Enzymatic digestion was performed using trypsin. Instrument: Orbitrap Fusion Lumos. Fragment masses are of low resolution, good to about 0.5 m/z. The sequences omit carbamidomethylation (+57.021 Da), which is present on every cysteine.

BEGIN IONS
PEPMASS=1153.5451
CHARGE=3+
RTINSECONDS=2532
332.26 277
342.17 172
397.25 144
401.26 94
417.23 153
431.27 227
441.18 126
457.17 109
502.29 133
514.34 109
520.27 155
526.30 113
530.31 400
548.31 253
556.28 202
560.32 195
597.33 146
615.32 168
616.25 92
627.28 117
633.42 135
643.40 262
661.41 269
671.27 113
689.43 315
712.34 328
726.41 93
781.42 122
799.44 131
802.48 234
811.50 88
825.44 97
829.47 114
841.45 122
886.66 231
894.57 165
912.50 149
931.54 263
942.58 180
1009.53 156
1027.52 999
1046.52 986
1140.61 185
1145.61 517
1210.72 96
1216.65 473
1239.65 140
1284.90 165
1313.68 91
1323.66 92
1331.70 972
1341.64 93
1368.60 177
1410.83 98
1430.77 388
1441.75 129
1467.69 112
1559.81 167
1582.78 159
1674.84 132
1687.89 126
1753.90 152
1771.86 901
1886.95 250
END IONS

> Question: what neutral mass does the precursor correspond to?
A neutral mass of 3457.613 Da follows from (m/z − 1.00728) × 3.

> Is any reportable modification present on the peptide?
Nope.

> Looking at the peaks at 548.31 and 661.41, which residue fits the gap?
A gap of 113.10 fits leucine or isoleucine (L/I), residue mass 113.08.

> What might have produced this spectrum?
FGETIIPAIDEADSLDPDEVDAVDEIEEVGGAK
Confidence: 99%

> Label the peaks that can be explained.
| m/z | ion |
|---|---|
| 332.26 | y4 |
| 431.27 | y5 +V |
| 560.32 | y6 +E |
| 689.43 | y7 +E |
| 802.48 | y8 +I |
| 931.54 | y9 +E |
| 1046.52 | y10 +D |
| 1145.61 | y11 +V |
| 1216.65 | y12 +A |
| 1331.70 | y13 +D |
| 1430.77 | y14 +V |
| 1559.81 | y15 +E |
| 1674.84 | y16 +D |
| 1771.86 | y17 +P |
| 886.66 | y17++ |
| 1886.95 | y18 +D |
| 548.31 | b5 |
| 661.41 | b6 +I |
| 829.47 | b8 +PA |
| 942.58 | b9 +I |
| 1687.89 | b16 |
| 1313.68 | y13-H2O |
| 1753.90 | y17-H2O |
| 417.23 | b4-H2O |
| 530.31 | b5-H2O |
| 643.40 | b6-H2O |
| 811.50 | b8-H2O |
| 1239.65 | b12-H2O |
| 633.42 | a6 |

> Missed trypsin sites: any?
It has none.

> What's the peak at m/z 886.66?
m/z 886.66 is due to y17++, that is, the last 17 residues (PDEVDAVDEIEEVGGAK), charge 2+.